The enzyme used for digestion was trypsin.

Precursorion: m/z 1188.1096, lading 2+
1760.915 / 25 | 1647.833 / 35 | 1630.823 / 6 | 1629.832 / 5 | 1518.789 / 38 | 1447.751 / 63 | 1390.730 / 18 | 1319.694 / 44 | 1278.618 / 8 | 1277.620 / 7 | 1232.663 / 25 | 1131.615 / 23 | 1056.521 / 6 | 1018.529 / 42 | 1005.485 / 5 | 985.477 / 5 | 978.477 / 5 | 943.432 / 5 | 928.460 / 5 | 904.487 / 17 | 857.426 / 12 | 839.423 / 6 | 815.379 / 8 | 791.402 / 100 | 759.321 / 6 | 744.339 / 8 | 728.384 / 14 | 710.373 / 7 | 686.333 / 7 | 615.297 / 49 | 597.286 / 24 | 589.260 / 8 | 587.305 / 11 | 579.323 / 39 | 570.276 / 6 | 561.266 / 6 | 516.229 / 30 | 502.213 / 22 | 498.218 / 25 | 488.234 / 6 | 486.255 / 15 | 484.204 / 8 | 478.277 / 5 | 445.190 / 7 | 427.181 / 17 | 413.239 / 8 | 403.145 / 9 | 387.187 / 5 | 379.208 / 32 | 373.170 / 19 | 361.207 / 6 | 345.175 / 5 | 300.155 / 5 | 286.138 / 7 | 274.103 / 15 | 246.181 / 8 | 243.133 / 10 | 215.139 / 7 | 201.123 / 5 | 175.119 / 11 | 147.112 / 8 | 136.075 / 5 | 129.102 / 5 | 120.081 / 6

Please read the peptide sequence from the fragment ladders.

The 2+ precursor at m/z 1188.1096 corresponds to a neutral mass of 2374.205 Da.

The y ions, taken from the C-terminus, build up from water plus a proton (19.018):
y1 175.119: +156.101 = R
y3 379.208: +204.089 = a mass that would fit F + G
y4 478.277: +99.069 = V
y5 579.323: +101.046 = T
y7 791.402: +212.079 = a mass that would fit D + P
y8 904.487: +113.085 = L/I
y9 1018.529: +114.042 = N
y10 1131.615: +113.086 = L/I
y11 1232.663: +101.048 = T
y12 1319.694: +87.031 = S
y13 1390.730: +71.036 = A
y14 1447.751: +57.021 = G
y15 1518.789: +71.038 = A
y16 1647.833: +129.044 = E
y17 1760.915: +113.082 = L/I
Mass difference, last y ion to MH+: 614.30 = residues left unassigned

b ladder, starting at 1.007 for a proton, read from the N-terminus:
b2 243.133: +242.126 = a mass that would fit E + L/I, or K + N
b4 445.190: +202.057 = a mass that would fit D + S
b5 516.229: +71.039 = A
b6 615.297: +99.068 = V
b7 728.384: +113.087 = L/I
b8 857.426: +129.042 = E
b9 928.460: +71.034 = A
b10 985.477: +57.017 = G
b11 1056.521: +71.044 = A

Partial sequence: <gap 242.126><gap 202.057>AVLEAGASTLNL<gap 212.079>TV<gap 204.089>R. Leu and Ile weigh the same, so both are written L.

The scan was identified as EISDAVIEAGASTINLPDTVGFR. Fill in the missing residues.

The gap of 242.126 is EI, calculated 242.127.
The gap of 202.057 is SD, calculated 202.059.
The gap of 212.079 is PD, calculated 212.080.
The gap of 204.089 is GF, calculated 204.090.
Its calculated mass is 2374.202 Da, and the precursor gives 2374.205.

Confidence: near certain
Ions assigned:
120.081 → Imm-F
175.119 → y1
201.123 → int. IS
215.139 → a2
243.133 → b2
274.103 → int. SDA
286.138 → int. DAV
373.170 → int. SDAV
379.208 → y3
387.187 → int. ISDA
413.239 → int. AVIE
427.181 → b4-H2O
445.190 → b4
478.277 → y4
488.234 → a5
498.218 → b5-H2O
516.229 → b5
579.323 → y5
587.305 → a6
597.286 → b6-H2O
615.297 → b6
710.373 → b7-H2O
728.384 → b7
791.402 → y7
857.426 → b8
904.487 → y8
928.460 → b9
985.477 → b10
1018.529 → y9
1056.521 → b11
1131.615 → y10
1232.663 → y11
1319.694 → y12
1390.730 → y13
1447.751 → y14
1518.789 → y15
1629.832 → y16-H2O
1630.823 → y16-H2O isotope
1647.833 → y16
1760.915 → y17